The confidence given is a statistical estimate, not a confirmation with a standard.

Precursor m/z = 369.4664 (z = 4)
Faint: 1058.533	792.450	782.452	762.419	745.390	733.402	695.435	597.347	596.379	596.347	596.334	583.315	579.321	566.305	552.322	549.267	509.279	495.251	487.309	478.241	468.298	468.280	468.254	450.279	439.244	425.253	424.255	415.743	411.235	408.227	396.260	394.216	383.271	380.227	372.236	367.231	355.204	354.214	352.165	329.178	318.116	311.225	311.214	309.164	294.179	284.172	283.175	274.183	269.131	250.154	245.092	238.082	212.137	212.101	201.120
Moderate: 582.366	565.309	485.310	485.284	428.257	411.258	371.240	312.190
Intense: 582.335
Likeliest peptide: TPIVGQPSIPGGPVR [near certain]
Modifications: none; Precursor error: +4.1 ppm; Backbone bonds with an ion: 10 of 14; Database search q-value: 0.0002; Organism: Bos taurus; Observed mass: 1473.836 Da
Peak identities:
274.183,y2
371.240,y3
428.257,y4
485.284,y5
582.335,y6
782.452,y8
312.190,b3
411.258,b4
468.280,b5
596.334,b6
354.214,y3-NH3
411.235,y4-NH3
468.254,y5-NH3
565.309,y6-NH3
294.179,b3-H2O
450.279,b5-H2O
579.321,b6-NH3
762.419,b8-H2O
212.101,int(PGG)
367.231,int(PIVG)

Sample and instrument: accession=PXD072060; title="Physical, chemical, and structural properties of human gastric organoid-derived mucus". The study's record names Homo sapiens and Sus scrofa domesticus. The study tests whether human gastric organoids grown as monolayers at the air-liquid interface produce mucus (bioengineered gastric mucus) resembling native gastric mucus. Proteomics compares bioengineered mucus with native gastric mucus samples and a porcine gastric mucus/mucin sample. Sample conditions: material: bioengineered gastric mucus (organoid air-liquid interface monolayer); strain: gastric organoid. Protease: trypsin. Instrument: Bruker Daltonics timsTOF series.